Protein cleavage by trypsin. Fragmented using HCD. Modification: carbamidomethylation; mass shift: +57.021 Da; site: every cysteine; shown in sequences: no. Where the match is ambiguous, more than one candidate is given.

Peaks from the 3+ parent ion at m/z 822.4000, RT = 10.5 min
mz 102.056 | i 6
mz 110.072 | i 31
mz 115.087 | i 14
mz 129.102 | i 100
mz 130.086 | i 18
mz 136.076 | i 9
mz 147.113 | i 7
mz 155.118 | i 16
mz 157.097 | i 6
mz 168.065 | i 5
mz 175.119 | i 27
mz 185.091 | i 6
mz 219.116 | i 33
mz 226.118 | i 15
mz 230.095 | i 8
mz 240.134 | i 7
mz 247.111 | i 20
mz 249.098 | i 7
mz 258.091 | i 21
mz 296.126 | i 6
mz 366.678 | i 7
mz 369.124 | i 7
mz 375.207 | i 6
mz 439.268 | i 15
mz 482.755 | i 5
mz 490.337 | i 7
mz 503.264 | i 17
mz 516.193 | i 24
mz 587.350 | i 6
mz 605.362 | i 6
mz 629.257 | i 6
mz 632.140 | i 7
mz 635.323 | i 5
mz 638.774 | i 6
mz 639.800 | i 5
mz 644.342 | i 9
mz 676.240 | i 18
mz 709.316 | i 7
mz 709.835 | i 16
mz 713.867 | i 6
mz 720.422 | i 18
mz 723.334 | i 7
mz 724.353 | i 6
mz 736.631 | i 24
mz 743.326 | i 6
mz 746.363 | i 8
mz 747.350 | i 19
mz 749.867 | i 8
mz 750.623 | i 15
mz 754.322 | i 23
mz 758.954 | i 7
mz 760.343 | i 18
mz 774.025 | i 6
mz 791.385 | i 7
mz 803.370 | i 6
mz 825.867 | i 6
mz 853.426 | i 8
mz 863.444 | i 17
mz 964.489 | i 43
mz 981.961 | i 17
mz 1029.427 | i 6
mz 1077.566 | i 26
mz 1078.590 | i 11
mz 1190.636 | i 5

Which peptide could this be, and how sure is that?
M(ox)VKQPCPSESDIITEEDKSKK (prob. 99%)

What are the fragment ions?
E immonium	102.06
y1-H2O+	129.10
y1-NH3+	130.09
y1+	147.11
a2+	219.12
b2+	247.11
b3+	375.21
b4-CH4SO+	439.27
y8++	482.76
y4+	490.34
b4+	503.26
internal PSESD	516.19
y5-H2O+	587.35
y5+	605.36
b11-H2O++	629.26
y11-H2O++	644.34
b6-NH3+	743.33
b6+	760.34
y15++	853.43
y7+	863.44
y8+	964.49
y17++	981.96
y9+	1077.57

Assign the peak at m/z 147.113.
Peak at m/z 147.113, assigned y1+: the last residue (K), charge 1+.